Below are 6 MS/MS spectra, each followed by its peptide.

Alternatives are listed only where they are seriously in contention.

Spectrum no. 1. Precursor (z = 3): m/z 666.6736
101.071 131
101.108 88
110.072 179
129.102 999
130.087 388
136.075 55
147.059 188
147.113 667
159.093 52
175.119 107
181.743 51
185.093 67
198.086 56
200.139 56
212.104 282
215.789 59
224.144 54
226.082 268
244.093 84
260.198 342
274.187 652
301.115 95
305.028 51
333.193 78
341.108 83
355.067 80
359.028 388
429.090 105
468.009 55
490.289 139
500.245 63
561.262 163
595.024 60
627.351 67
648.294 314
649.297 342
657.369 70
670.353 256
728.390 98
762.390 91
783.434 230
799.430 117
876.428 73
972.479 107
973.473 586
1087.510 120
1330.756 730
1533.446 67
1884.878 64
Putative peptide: KANEGLGLQNC[+71.0371]ATHTEIK
Probability: 90%
Taxon: Bacillus subtilis
Explained peaks: imm(Q) (101.071), a1 (101.108), imm(H) (110.072), y1-H2O (129.102), y1-NH3 (130.087), y1 (147.113), b2 (200.139), y2 (260.198), int NEG (301.115), y4 (490.289), b5 (500.245), y5 (627.351), b7 (670.353), y6 (728.390), b8 (783.434), y7 (799.430), y8 (973.473), y9 (1087.510)

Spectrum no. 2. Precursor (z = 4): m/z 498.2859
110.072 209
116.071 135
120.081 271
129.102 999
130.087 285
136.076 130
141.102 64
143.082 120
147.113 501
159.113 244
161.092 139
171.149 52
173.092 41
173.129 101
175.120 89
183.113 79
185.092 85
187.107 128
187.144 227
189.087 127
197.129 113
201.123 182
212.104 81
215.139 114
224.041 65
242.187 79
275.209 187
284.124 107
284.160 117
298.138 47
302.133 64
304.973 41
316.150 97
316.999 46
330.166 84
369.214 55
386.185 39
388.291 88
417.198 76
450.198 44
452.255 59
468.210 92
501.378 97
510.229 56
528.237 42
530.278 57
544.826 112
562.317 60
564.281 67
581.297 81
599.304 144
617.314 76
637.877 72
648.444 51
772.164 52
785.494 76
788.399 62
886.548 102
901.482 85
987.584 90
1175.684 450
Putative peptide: LSTLDSVVSTTTHFILKK
Probability: 99%
Theoretical neutral mass: 1989.1146 Da
Precursor mass error: -0.1 ppm
Intensity explained: 78%
Taxon: Bacillus subtilis
Explained peaks: imm(H) (110.072), imm(F) (120.081), y1-H2O (129.102), y1-NH3 (130.087), y1 (147.113), int SV-CO (159.113), int ST-CO (161.092), a2 (173.129), b2-H2O (183.113), int SV (187.107), int TL-CO (187.144), int ST (189.087), int TL-H2O (197.129), b2 (201.123), int TL (215.139), int LK (242.187), y2 (275.209), int DSV-H2O (284.124), b3-H2O (284.160), int LDS-H2O (298.138), int DSV (302.133), int LDS (316.150), int TLD (330.166), int THF (386.185), y3 (388.291), int STLD (417.198), y4 (501.378), b5 (530.278), y9++ (544.826), b6-H2O (599.304), b6 (617.314), y11++ (637.877), y5 (648.444), y6 (785.494), y7 (886.548), y8 (987.584), y10 (1175.684)

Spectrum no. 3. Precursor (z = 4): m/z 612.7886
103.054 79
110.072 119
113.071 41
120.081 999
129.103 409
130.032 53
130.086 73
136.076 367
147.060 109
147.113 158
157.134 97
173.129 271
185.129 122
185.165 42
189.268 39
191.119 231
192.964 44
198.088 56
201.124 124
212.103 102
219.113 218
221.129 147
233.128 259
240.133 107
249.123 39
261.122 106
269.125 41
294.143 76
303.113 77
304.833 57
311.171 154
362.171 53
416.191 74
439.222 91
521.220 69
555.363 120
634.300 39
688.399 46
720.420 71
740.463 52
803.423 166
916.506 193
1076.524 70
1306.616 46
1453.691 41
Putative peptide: FAAGC[+71.0371]LPYTFTEYSHHLYEK
Probability: 90%
Taxon: Bacillus subtilis
Explained peaks: imm(H) (110.072), imm(F) (120.081), y1-H2O (129.103), y1-NH3 (130.086), imm(Y) (136.076), y1 (147.113), a2 (191.119), b2 (219.113), int TF-CO (221.129), int PY-CO (233.128), int TF (249.123), int PY (261.122), int AGC[+71.0371] (303.113), int PYT (362.171), y3 (439.222), b5 (521.220), b6 (634.300), y8 (1076.524), y10 (1306.616), y11 (1453.691)

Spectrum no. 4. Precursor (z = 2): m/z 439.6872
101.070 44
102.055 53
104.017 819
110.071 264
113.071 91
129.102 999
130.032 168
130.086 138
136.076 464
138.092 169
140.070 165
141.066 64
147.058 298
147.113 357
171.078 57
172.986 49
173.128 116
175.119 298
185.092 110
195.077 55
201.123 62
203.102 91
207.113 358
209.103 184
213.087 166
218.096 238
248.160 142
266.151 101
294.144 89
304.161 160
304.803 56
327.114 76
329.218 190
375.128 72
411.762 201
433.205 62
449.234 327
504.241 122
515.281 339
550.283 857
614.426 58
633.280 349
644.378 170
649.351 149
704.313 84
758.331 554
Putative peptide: C[+71.0371]AEAEER
Probability: 90%
Taxon: Bacillus subtilis
Explained peaks: imm(E) (102.055), a1 (147.058), y1 (175.119), a2 (218.096), y2 (304.161), b3 (375.128), y3 (433.205), y4 (504.241), y5 (633.280), y6 (704.313)

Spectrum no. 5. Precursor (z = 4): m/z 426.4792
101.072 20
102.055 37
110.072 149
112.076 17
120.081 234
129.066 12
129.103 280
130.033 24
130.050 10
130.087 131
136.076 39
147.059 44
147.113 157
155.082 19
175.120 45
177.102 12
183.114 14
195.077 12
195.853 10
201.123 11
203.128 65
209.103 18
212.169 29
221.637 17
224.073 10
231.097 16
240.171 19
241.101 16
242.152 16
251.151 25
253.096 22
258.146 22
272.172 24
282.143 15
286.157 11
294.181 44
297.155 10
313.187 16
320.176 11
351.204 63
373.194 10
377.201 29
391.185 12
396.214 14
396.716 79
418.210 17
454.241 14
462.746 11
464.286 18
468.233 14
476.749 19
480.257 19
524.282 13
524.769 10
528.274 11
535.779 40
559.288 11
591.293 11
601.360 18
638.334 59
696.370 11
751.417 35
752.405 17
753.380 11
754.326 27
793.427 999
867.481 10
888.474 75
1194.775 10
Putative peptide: KKETEQAHLC[+71.0371]LGFK
Probability: 90%
Taxon: Bacillus subtilis
Explained peaks: imm(Q) (101.072), imm(E) (102.055), imm(H) (110.072), imm(F) (120.081), b2++ (129.103), y1-NH3 (130.087), y1 (147.113), int AH (209.103), int ET (231.097), b2-NH3 (240.171), int HL (251.151), int KE (258.146), y2 (294.181), y3 (351.204), y4 (464.286), b8-NH3++ (468.233), b8++ (476.749), y8++ (480.257), b9-H2O++ (524.282), y9-NH3++ (535.779), y5 (638.334), y6 (751.417), y7 (888.474)

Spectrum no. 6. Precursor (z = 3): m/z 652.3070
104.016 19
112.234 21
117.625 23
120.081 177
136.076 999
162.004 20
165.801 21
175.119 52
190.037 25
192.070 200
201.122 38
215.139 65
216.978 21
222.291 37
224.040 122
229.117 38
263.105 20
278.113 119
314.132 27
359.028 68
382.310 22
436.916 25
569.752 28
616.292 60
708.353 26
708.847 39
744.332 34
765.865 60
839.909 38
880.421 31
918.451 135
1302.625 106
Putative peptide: GGYFDLAPTDLGENC[+71.0371]RR
Probability: 90%
Taxon: Bacillus subtilis
Explained peaks: imm(F) (120.081), imm(Y) (136.076), y1 (175.119), int DL-CO (201.122), int DL (229.117), b3 (278.113), int PTD (314.132), y10++ (616.292), y12++ (708.353), y13++ (765.865), y7 (918.451), y11 (1302.625)

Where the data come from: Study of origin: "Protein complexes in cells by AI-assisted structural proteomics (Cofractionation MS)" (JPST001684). Sample origin: Bacillus subtilis subsp. subtilis str. 168. enzyme=trypsin. Recorded on Q Exactive.